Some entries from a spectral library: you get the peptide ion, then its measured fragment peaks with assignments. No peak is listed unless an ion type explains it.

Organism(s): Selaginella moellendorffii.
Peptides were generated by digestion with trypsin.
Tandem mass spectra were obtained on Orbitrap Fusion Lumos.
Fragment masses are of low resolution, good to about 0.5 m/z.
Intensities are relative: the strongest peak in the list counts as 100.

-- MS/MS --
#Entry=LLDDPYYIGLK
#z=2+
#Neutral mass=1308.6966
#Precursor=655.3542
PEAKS
199.3	5 a2
227.3	7 b2
317.4	4 y3
342.4	5 b3
427.6	2 y7(2+)
430.5	3 y4
457.4	16 b4
458.4	2 b4 iso1
593.6	3 y5
598.9	4 y10(2+)
646.7	6 precursor-18(2+)
717.7	2 b6
756.7	3 y6
757.6	1 y6 iso1
853.7	55 y7
854.8	21 y7 iso1
880.7	4 b7
881.6	2 b7 iso1
968.8	22 y8
969.8	10 y8 iso1
993.7	8 b8
994.7	4 b8 iso1
1083.8	100 y9
1084.7	47 y9 iso1
1163.8	4 b10
1164.8	3 b10 iso1
1196.9	5 y10
1197.9	2 y10 iso1
Reliability: high